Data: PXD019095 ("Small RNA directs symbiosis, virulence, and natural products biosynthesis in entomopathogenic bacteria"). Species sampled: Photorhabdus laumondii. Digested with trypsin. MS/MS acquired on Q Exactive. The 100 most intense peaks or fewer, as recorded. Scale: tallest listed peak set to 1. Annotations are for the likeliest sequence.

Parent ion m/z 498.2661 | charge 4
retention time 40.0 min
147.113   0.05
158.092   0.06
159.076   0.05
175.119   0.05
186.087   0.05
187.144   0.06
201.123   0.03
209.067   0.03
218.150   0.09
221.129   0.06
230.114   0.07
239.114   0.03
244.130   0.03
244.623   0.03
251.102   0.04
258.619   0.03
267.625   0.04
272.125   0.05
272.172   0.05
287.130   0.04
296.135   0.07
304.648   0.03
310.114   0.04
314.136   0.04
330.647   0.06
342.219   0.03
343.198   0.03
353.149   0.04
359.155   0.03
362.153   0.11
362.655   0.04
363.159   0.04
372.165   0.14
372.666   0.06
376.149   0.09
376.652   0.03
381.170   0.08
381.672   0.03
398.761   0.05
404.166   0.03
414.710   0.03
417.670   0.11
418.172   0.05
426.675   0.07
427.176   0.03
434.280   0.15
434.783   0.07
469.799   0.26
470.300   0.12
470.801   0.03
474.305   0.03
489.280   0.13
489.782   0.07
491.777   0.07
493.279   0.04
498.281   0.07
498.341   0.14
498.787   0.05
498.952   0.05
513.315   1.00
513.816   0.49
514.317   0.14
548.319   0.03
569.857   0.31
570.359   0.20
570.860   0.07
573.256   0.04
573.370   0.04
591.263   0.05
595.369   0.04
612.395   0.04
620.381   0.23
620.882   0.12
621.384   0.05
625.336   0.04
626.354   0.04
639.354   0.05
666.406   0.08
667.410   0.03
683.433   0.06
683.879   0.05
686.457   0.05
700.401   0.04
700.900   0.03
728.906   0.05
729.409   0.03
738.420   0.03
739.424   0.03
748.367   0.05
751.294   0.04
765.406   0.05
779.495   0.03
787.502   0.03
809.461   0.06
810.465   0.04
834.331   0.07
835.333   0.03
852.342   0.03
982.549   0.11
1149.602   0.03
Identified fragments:
- y1, 175.119
- y2, 272.172
- y5, 612.395
- y6, 683.433
- y6 2+, 342.219
- y7 2+, 398.761
- y8 2+, 434.280
- y9 2+, 469.799
- y10 2+, 513.315
- y11 2+, 569.857
- y12 2+, 620.381
- y13 2+, 700.401
- y14 2+, 728.906
- b2, 239.114
- b5 2+, 267.625
- b6, 591.263
- b6 2+, 296.135
- b7, 751.294
- b7 2+, 376.149
- b7 3+, 251.102
- b8, 852.342
- b8 2+, 426.675
- y1-NH3, 158.092
- y5-NH3, 595.369
- y6-NH3, 666.406
- y7-NH3, 779.495
- b5-H2O 2+, 258.619
- b6-H2O, 573.256
- b6-H2O 2+, 287.130
- b8-H2O, 834.331
- b8-H2O 2+, 417.670
- internal GT, 159.076
- internal LS, 201.123
- internal SAA, 230.114
- internal LSAA, 343.198
- b7 2+ isotope, 376.652
- b8-H2O 2+ isotope, 418.172
- b8 2+ isotope, 427.176
- y8 2+ isotope, 434.783
- y9 2+ isotope, 470.300
- y9 2+ 2nd isotope, 470.801
- y10 2+ isotope, 513.816
- y10 2+ 2nd isotope, 514.317
- y11 2+ isotope, 570.359
- y11 2+ 2nd isotope, 570.860
- y12 2+ isotope, 620.882
- y12 2+ 2nd isotope, 621.384
- y6-NH3 isotope, 667.410
- y13 2+ isotope, 700.900
- y14 2+ isotope, 729.409
- b8-H2O isotope, 835.333
Putative peptide: HTHGTGC(+57.02)TLSAALAALRPR (very strong, 99%)
Calculated mass: 1989.0327 Da; Mass error: +1.3 ppm; Explained intensity: 66%; Protein match: hydroxymethylpyrimidine kinase (thiD, A0A6L9JFL6); Location: 206-224; Protein's organism: Photorhabdus laumondii; Observed mass: 1989.035 Da